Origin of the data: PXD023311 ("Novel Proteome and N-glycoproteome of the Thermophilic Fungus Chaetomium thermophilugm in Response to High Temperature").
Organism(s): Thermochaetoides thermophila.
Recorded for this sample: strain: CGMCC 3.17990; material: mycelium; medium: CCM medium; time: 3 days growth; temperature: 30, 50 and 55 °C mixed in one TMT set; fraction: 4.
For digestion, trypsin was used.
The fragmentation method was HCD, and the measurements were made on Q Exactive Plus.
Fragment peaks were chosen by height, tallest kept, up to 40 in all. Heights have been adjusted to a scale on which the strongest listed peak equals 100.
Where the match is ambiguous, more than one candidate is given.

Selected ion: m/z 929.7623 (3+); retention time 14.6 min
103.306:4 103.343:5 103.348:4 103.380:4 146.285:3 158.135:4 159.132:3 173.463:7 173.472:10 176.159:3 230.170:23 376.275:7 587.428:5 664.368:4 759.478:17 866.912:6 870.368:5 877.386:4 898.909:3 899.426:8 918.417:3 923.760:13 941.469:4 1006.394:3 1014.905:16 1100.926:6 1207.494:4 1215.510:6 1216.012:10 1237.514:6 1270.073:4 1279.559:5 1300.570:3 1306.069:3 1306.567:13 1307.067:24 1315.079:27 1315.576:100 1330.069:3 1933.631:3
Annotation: y1 at 376.28 | y3 at 664.37 | y5 at 941.47 | y12++ at 870.37 | y14++ at 1014.91 | y16++ at 1100.93 | b1 at 587.43 | b3 at 759.48 | y14-NH3++ at 1006.39 | p-H2O+++ at 923.76 | whole tag at 230.17
Assignment: [+229.1629]-K[+229.1629]GDC[+57.0215]EQC[+57.0215]SSGQENYC[+57.0215]QK[+229.1629] with a sodium ion in place of a proton (+21.982 Da) (unlocalised)
Probability: 40%
Neutral mass: 2786.265 Da